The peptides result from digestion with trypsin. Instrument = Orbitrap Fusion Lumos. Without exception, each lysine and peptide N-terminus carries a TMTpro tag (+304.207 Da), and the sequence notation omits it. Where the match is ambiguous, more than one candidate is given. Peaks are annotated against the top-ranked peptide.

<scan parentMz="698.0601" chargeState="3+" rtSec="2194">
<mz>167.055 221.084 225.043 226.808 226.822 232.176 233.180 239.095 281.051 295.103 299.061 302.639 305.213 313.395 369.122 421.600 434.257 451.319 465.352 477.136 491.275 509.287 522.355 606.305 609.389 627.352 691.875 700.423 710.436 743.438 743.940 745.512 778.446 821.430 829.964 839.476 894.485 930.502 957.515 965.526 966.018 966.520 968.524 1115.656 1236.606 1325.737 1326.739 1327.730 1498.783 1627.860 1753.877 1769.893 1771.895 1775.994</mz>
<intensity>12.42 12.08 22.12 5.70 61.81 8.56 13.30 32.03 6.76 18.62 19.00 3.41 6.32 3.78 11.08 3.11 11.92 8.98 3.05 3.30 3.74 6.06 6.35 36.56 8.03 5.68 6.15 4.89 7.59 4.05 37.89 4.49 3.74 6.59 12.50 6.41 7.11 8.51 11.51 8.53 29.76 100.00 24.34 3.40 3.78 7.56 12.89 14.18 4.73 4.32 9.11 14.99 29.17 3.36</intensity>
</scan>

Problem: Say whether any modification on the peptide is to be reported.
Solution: The answer is yes: deamidation on N3.

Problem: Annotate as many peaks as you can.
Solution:
y(9)^2	743.94
b(3)	606.31
y(11)^2	829.96
b(1)	434.26
y(1)	451.32
y(3)	609.39
y(4)	710.44
b(11)^2	821.43
y(5)	839.48
y(2)	522.36
cleaved tag	305.21
b(8)^2	691.88
b(7)^2	627.35
y(8)^2	700.42
b(2)	491.28

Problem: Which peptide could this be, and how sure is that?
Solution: {"EGN(deam)SAGKETSAK": "firm"}

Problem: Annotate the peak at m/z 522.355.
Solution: The signal at m/z 522.355 corresponds to y(2), namely the last 2 residues (AK), charge 1+.